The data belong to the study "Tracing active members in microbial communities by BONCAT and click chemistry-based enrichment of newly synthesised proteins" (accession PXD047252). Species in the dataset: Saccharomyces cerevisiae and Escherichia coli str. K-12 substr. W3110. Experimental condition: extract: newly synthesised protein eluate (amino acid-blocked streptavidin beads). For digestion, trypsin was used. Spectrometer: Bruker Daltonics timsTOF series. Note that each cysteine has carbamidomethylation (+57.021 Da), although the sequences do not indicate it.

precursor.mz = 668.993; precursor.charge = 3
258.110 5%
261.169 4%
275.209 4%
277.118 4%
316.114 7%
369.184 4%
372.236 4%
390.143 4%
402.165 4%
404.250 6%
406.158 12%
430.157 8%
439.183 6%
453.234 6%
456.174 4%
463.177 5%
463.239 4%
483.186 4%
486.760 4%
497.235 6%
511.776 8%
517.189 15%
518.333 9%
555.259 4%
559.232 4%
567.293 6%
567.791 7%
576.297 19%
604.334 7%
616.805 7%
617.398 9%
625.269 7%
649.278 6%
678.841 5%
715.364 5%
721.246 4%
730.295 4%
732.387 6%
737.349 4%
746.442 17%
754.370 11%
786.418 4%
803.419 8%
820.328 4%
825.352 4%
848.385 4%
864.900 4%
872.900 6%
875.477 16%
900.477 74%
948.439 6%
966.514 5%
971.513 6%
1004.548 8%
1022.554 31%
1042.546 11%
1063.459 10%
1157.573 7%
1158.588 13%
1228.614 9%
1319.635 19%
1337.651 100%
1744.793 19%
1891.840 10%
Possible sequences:
  IFDSADGAADAAPAQAEEKK, 90%
Chemical formula: C85H133N23O33
Intensity explained: 32%
Bonds covered: 13 of 19
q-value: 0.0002
From protein: Dihydrolipoyllysine-residue acetyltransferase component of pyruvate dehydrogenase complex (aceF, P06959)
Neutral mass: 2003.957 Da
Peptide ends: one end was not made by the enzyme
Explained peaks: 900.477 y8+, 1744.793 y18+, 1042.546 y10+, 1891.840 y19+, 1228.614 y12+, 803.419 y7+, 604.334 y5+, 1157.573 y11+, 971.513 y9+, 497.235 int. PAQAE, 872.900 y18++, 404.250 y3+, 732.387 y6+, 649.278 b6+, 715.364 y6-NH3+, 678.841 y14++, 258.110 int. AAD, 275.209 y2+, 848.385 b9+